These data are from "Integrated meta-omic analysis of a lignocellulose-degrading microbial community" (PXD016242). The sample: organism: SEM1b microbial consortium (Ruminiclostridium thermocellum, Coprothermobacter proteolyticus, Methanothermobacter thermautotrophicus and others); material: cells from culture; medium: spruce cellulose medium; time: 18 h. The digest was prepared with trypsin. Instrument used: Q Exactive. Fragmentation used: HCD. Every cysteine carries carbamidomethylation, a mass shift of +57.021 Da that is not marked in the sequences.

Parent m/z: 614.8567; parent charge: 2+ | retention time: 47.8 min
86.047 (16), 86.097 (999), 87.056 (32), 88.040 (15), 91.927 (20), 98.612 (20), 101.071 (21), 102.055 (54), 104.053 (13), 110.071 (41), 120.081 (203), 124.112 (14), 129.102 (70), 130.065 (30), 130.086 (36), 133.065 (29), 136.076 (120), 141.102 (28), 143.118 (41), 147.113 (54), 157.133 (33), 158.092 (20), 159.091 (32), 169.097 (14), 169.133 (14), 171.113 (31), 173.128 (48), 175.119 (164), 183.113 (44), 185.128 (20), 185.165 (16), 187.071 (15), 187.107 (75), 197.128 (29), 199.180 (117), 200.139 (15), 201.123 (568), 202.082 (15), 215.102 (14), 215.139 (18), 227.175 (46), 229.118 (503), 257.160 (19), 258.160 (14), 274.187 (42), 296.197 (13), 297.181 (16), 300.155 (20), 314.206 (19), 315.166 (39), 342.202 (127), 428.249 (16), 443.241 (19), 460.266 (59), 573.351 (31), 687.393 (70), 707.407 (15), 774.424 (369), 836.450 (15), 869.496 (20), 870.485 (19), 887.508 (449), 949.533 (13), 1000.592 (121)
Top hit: DLILSNLWVR
Confidence in the match: 0.99
Formula: C57H93N15O15
Intensity explained: 75%
Backbone bonds with an ion: 8 of 9
Protein match: Exodeoxyribonuclease 7 large subunit (xseA, A3DDN9)
Protein positions: 29-38
Organism: Acetivibrio thermocellus
Observed mass: 1227.699 Da
Marked peaks: 175.119 y1, 274.187 y2, 460.266 y3, 573.351 y4, 687.393 y5, 774.424 y6, 887.508 y7, 1000.592 y8, 229.118 b2, 342.202 b3, 158.092 y1-NH3, 257.160 y2-NH3, 443.241 y3-NH3, 869.496 y7-H2O, 870.485 y7-NH3, 88.040 a1, 201.123 a2, 314.206 a3, 199.180 int. LI-CO, 202.082 int. SN, 227.175 int. LI, 315.166 int. LSN, 428.249 int. ILSN, 86.097 imm L/I, 87.056 imm N, 159.091 imm W